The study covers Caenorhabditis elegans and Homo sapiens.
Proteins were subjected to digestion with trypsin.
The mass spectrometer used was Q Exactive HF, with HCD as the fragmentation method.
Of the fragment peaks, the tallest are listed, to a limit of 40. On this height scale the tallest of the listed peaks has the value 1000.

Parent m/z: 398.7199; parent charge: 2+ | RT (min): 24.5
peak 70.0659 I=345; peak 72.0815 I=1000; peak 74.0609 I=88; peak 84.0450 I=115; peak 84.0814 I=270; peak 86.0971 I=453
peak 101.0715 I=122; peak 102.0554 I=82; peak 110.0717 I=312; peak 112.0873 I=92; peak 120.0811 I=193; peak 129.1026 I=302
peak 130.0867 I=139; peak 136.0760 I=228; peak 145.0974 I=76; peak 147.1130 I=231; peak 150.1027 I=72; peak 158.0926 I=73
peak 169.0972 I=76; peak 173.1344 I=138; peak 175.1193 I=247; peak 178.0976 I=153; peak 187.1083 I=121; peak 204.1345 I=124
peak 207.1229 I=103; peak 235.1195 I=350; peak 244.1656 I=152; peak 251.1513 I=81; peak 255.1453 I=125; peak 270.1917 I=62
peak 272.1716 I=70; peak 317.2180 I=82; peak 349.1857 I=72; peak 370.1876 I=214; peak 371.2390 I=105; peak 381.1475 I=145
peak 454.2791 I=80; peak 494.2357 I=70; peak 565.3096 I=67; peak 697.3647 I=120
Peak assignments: 147.11 = y1; 204.13 = y2; 317.22 = y3; 454.28 = y4; 697.36 = y6; 349.19 = y6++; 129.10 = y1-H2O; 130.09 = y1-NH3; 565.31 = y5-NH3; 187.11 = a2; 251.15 = int HL; 494.24 = int DQHL; 72.08 = immonium V; 84.05 = immonium Q-NH3; 84.08 = immonium K-NH3; 86.10 = immonium L/I; 101.07 = immonium Q; 110.07 = immonium H
Best candidate: VDQHLGK [very high]
Modified residues: none
Explained intensity: 54%
From protein: Myosin-4 (unc-54, P02566)
Residues: 552-558
Organism: Caenorhabditis elegans
Residues whose order the peaks leave open: D2-Q3